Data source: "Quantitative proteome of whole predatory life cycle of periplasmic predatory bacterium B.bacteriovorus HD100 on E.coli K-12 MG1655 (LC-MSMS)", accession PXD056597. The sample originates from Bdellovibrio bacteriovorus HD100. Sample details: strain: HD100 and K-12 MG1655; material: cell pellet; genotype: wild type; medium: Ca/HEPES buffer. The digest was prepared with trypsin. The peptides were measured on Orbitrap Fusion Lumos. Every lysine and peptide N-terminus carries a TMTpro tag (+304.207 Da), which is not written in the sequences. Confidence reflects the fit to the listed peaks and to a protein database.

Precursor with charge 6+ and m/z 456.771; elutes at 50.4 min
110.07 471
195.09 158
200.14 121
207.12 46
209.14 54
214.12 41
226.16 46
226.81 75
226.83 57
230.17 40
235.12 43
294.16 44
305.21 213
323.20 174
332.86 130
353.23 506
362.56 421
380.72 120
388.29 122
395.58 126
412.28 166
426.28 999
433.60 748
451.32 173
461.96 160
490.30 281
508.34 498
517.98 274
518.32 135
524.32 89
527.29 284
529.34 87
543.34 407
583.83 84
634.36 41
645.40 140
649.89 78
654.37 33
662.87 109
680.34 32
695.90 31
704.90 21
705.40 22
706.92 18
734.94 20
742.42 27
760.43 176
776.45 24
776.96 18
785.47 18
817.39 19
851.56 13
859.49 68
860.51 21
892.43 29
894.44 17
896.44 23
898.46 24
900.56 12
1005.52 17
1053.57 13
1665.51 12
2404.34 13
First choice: NKPHVNIGTIGHVDHGK (99%)
Modifications: only the fixed ones | Intensity explained: 73% | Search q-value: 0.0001 | Protein match: Elongation factor Tu (tuf, Q6MJ00) | Residues: 9-25 | Taxon: Bdellovibrio bacteriovorus | Measured neutral mass: 2734.582 Da | Residues the ladder does not order: N1-K2, P3-H4
Assignments: 426.28 b2^2, 433.60 b6^3, 508.34 y2, 110.07 immonium H, 362.56 b4^3, 543.34 b4^2, 527.29 y7^2, 490.30 b8^3, 305.21 whole tag, 760.43 y4, 323.20 y3^2, 451.32 y1, 195.09 int(GH), 645.40 y3, 332.86 y6^3, 395.58 b5^3, 380.72 y4^2, 662.87 y10^2, 583.83 y8^2, 649.89 b6^2, 859.49 y5, 226.16 y1^2, 207.12 int(PH-28), 294.16 int(GHV), 235.12 int(PH), 634.36 y9^2, 214.12 int(VN), 742.42 y4-18, 734.94 b8^2, 776.96 b9-17^2, 785.47 b9^2, 851.56 b2, 1053.57 y7